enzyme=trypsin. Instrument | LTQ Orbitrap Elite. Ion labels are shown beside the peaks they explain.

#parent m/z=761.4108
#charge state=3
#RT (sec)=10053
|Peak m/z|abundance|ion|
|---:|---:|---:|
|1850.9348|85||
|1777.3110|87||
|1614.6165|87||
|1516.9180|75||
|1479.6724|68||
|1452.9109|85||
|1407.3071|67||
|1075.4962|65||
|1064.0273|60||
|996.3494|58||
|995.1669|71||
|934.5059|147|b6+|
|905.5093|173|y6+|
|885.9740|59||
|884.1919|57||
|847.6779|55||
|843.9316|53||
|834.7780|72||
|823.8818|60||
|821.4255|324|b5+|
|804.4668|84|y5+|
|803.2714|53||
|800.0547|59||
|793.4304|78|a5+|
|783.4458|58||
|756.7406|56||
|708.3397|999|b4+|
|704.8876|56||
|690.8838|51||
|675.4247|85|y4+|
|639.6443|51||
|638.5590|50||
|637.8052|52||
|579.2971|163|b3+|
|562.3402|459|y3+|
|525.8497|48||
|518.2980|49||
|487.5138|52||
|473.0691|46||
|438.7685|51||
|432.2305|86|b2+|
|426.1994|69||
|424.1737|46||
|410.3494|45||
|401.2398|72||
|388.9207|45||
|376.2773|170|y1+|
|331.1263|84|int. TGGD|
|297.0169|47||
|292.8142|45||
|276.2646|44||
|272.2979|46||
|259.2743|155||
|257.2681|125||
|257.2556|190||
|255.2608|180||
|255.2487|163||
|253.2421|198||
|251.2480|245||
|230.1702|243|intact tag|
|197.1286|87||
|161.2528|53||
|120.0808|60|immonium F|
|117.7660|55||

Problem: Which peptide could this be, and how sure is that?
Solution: (tmt)-SDFEILTGGDLTEIGEK(tmt) - 99%

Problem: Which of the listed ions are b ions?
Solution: b2, b3, b4, b5 and b6.

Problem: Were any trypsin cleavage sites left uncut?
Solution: It has none.